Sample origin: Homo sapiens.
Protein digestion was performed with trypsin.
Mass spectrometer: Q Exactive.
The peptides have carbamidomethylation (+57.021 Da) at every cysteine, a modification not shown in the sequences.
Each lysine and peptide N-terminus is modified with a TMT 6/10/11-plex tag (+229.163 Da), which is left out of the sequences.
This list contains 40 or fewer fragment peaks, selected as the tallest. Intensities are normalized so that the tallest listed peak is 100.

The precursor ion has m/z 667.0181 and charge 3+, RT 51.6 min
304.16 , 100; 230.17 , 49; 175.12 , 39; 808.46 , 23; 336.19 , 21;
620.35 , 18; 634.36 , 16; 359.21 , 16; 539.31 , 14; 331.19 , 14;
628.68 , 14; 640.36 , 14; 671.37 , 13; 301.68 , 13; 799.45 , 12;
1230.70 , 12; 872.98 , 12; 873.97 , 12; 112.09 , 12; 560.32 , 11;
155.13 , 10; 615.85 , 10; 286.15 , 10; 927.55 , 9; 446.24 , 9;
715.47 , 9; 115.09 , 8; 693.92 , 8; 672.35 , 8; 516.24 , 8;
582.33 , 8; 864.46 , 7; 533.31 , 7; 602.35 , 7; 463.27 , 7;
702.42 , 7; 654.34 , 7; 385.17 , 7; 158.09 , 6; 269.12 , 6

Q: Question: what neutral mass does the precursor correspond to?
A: The calculation (m/z − 1.00728) × 3 returns 1998.032 Da.

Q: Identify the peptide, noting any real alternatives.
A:
#1 ESRS[Phospho]PFLKPDER (99%)

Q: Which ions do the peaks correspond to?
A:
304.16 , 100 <y(2)>; 230.17 , 49 <intact tag>; 175.12 , 39 <y(1)>; 808.46 , 23 <none>; 336.19 , 21 <b(4)-H3PO4++>;
620.35 , 18 <none>; 634.36 , 16 <precursor-H3PO4+++>; 359.21 , 16 <b(1)>; 539.31 , 14 <none>; 331.19 , 14 <none>;
628.68 , 14 <none>; 640.36 , 14 <none>; 671.37 , 13 <b(4)-H3PO4>; 301.68 , 13 <b(3)++>; 799.45 , 12 <b(10)-H3PO4++>;
1230.70 , 12 <y(8)>; 872.98 , 12 <none>; 873.97 , 12 <none>; 112.09 , 12 <R-NH3 immonium>; 560.32 , 11 <none>;
155.13 , 10 <none>; 615.85 , 10 <y(8)++>; 286.15 , 10 <y(2)-H2O>; 927.55 , 9 <internal-PFLKPD>; 446.24 , 9 <b(2)>;
715.47 , 9 <internal-PFLK>; 115.09 , 8 <none>; 693.92 , 8 <none>; 672.35 , 8 <none>; 516.24 , 8 <y(4)>;
582.33 , 8 <none>; 864.46 , 7 <none>; 533.31 , 7 <none>; 602.35 , 7 <b(3)>; 463.27 , 7 <none>;
702.42 , 7 <none>; 654.34 , 7 <none>; 385.17 , 7 <b(4)++>; 158.09 , 6 <y(1)-NH3>; 269.12 , 6 <none>

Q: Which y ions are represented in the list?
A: y1, y2, y4 and y8.